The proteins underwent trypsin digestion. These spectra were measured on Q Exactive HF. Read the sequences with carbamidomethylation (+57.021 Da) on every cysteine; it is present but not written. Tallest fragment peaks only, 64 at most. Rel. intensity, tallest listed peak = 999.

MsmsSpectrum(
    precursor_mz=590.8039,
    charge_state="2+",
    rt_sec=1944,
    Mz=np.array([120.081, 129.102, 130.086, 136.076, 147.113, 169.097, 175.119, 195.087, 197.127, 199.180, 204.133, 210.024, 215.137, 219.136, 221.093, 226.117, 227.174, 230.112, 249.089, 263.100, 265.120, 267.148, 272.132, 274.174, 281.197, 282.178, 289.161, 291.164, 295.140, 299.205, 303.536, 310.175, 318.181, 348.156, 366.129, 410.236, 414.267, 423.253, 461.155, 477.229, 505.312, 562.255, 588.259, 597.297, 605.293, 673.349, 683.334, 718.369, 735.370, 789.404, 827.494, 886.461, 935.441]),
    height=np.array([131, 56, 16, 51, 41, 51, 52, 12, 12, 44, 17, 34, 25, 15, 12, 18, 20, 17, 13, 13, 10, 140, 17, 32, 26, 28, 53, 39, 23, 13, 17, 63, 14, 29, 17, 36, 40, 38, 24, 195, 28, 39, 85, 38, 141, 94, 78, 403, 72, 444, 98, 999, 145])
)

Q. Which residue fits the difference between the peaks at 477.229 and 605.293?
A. Gap: 128.064 | Match: glutamine (Q) | Residue mass: 128.059

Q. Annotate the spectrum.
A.
  120.081 imm(F)
  129.102 y1-H2O
  130.086 y1-NH3
  147.113 y1
  169.097 internal-PA
  204.133 y2
  230.112 y5-H2O++
  267.148 a2
  282.178 internal-PAL
  291.164 y3
  295.140 b2
  410.236 internal-PALQ
  477.229 y5
  588.259 y6-NH3
  605.293 y6
  718.369 y7
  789.404 y8
  886.461 y9

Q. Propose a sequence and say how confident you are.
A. FFPALQGESGK
Confidence: firm

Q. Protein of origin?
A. Tryptophan--tRNA ligase, cytoplasmic (CHLRE_12g522350v5, A8J5U1), residues 273 to 283.

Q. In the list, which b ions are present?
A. b2.

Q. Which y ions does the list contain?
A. y1, y2, y3, y5, y6, y7, y8 and y9.

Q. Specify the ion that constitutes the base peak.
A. The signal at m/z 886.461 corresponds to y9, namely the last 9 residues (PALQGESGK), charge 1+.